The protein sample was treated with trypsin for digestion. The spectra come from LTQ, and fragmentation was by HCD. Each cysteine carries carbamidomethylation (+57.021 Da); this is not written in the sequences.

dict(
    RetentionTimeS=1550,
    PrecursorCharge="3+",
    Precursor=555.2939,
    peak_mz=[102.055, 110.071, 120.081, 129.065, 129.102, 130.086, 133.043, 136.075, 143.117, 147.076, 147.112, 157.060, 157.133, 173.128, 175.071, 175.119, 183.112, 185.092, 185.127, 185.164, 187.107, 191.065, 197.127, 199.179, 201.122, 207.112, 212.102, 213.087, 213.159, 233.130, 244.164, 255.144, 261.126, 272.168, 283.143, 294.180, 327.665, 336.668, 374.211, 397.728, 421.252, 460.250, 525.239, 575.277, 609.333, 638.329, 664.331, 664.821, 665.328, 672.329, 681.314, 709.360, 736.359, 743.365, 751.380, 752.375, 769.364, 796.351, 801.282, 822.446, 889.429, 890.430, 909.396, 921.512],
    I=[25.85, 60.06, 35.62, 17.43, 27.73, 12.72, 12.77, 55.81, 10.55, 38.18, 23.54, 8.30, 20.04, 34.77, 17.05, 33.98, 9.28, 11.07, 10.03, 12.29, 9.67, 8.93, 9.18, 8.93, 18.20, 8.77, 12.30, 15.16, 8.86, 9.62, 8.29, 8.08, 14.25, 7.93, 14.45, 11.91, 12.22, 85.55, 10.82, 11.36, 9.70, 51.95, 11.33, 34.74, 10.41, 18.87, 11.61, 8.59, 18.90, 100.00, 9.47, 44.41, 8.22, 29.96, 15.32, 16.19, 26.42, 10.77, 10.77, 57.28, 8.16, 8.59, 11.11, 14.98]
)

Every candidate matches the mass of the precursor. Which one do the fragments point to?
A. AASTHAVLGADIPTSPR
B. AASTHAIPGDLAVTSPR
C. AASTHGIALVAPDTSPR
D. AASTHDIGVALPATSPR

Which one? C, AASTHGIALVAPDTSPR.

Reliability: 0.90
Peak labels: 110.071 [Imm-H] | 157.133 [int IA-CO] | 175.119 [y1] | 185.092 [int SP] | 185.127 [int IA] | 185.164 [int LV-CO] | 212.102 [b3-H2O] | 213.087 [int PD] | 213.159 [int LV] | 255.144 [y2-NH3] | 272.168 [y2] | 327.665 [y6-H2O++] | 336.668 [y6++] | 460.250 [y4] | 525.239 [b6] | 575.277 [y5] | 638.329 [b7] | 672.329 [y6] | 709.360 [b8] | 743.365 [y7] | 822.446 [b9] | 921.512 [b10]